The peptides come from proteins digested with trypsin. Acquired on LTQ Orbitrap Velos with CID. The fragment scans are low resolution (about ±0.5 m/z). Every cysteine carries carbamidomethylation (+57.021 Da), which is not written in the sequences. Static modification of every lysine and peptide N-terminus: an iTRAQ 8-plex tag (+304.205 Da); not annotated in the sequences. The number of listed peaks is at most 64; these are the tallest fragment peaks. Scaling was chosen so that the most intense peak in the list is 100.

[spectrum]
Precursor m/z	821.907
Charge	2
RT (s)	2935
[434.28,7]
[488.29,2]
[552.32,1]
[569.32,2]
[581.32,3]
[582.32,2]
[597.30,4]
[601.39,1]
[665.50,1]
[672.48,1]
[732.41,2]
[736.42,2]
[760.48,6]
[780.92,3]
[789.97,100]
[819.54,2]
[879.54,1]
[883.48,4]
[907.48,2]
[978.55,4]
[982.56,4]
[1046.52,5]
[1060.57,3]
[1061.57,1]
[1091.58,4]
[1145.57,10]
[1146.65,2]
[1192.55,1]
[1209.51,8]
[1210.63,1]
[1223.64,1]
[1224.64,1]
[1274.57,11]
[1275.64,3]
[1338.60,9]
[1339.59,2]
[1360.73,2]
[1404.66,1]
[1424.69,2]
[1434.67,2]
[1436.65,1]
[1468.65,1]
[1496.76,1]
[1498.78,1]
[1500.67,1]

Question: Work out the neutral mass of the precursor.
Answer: 1641.799 Da; that is (m/z − 1.00728) times 2.

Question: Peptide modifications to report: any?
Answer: Yes, oxidation on M8.

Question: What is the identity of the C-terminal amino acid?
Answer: Arginine (R)

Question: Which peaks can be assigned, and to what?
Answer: 883.48 [y7], 1046.52 [y8], 1209.51 [y9], 434.28 [b1], 597.30 [b2], 760.48 [b3], 907.48 [b4], 978.55 [b5], 1091.58 [b6], 732.41 [a3], 1210.63 [y9 13C]

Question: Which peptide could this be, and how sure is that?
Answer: EYYFAITM[Oxidation]ER
Certainty: very high, 99%